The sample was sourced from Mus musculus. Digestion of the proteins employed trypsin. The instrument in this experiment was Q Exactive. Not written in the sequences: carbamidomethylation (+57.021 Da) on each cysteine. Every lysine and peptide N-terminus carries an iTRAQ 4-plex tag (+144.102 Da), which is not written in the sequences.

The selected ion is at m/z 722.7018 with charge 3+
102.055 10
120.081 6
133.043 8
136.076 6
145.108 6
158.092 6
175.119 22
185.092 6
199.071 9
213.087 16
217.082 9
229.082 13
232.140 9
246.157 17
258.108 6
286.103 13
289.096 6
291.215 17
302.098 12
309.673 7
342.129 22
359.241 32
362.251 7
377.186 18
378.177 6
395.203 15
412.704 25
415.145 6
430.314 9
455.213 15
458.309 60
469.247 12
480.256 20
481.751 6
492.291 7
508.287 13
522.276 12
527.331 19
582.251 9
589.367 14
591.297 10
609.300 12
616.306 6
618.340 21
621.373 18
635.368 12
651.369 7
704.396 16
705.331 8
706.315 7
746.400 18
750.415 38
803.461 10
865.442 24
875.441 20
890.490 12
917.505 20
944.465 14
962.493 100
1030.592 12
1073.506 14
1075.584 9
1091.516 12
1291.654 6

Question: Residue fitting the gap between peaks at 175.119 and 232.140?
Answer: Here the gap is 57.021, a match for glycine (G) with its residue mass of 57.021.

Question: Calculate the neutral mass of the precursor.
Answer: Neutral mass: 2165.084 Da; formula: (m/z − 1.00728) × 3.

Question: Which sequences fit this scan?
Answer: TIVCQESELPDELLYGR
How sure: 99%
Could also be: none in contention

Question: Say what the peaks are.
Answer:
- immonium E, 102.055
- immonium C(cam), 133.043
- immonium Y, 136.076
- whole tag, 145.108
- y1-NH3, 158.092
- y1, 175.119
- int. PD-CO, 185.092
- int. ES-H2O, 199.071
- int. PD, 213.087
- int. ES, 217.082
- y2, 232.140
- b1, 246.157
- int. QE, 258.108
- int. CQ, 289.096
- int. PDE, 342.129
- b2, 359.241
- y3-NH3, 378.177
- y3, 395.203
- a3, 430.314
- int. ELPD, 455.213
- b3, 458.309
- y8++, 481.751
- y4, 508.287
- b4, 618.340
- y5, 621.373
- b5, 746.400
- y6, 750.415
- y7, 865.442
- b6, 875.441
- b7-H2O, 944.465
- y8, 962.493
- b8-H2O, 1073.506
- y9, 1075.584
- b8, 1091.516
- y11, 1291.654

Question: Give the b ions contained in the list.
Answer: b1, b2, b3, b4, b5, b6 and b8.